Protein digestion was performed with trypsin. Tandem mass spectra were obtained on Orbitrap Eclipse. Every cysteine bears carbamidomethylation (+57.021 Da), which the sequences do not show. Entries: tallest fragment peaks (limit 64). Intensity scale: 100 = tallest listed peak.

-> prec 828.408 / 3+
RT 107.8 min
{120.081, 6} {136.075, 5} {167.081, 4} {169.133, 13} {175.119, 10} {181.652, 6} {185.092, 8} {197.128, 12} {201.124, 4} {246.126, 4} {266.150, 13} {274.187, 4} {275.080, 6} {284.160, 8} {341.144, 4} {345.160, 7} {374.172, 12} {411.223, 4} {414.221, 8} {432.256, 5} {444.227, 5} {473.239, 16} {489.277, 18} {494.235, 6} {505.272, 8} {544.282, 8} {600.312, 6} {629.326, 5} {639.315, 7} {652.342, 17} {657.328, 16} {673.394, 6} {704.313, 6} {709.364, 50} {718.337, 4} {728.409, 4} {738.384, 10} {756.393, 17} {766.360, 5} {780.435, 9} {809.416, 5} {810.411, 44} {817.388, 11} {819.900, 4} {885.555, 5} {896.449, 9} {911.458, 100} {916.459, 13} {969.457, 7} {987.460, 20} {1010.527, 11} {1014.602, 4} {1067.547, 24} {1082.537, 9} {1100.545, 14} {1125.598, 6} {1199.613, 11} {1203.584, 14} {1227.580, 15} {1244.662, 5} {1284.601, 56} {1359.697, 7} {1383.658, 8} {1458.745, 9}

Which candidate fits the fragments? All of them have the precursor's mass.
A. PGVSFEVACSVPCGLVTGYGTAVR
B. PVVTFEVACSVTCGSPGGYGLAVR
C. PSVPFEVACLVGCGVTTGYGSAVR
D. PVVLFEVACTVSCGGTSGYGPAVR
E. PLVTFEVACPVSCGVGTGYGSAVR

Choice C (PSVPFEVACLVGCGVTTGYGSAVR). Matches among the b and y ions: 2 for A, 3 for B, 20 for C, 3 for D and 7 for E.

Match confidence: 0.99
Fragment annotation: F immonium at 120.081 | Y immonium at 136.075 | b2-H2O at 167.081 | internal-VP-CO at 169.133 | y1 at 175.119 | b2 at 185.092 | internal-VP at 197.128 | internal-VT at 201.124 | b3-H2O at 266.150 | y2 at 274.187 | internal-GCG at 275.080 | b3 at 284.160 | internal-ACL at 345.160 | internal-PFE at 374.172 | y4 at 432.256 | internal-VACL at 444.227 | internal-VPFE at 473.239 | y5 at 489.277 | a6 at 629.326 | b6-H2O at 639.315 | y6 at 652.342 | b6 at 657.328 | y7 at 709.364 | b7-H2O at 738.384 | b7 at 756.393 | b8-H2O at 809.416 | y8 at 810.411 | y9 at 911.458 | b9-H2O at 969.457 | b9 at 987.460 | y10 at 1010.527 | y11 at 1067.547 | b10-H2O at 1082.537 | b10 at 1100.545 | b11 at 1199.613 | y12 at 1227.580 | y13 at 1284.601 | y14 at 1383.658